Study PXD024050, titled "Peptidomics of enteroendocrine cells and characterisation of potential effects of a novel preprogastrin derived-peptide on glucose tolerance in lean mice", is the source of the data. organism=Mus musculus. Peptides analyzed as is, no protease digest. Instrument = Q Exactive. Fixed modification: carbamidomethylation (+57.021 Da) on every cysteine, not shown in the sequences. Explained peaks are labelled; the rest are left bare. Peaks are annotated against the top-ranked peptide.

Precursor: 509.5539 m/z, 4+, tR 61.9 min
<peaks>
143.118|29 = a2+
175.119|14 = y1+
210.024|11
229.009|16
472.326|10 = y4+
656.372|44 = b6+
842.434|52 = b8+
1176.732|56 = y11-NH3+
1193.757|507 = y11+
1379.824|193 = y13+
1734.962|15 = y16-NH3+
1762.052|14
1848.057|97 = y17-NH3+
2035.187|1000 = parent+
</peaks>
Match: AVLRTDGEPRARLGALLAR
How sure: 60%
Neutral mass: 2034.186 Da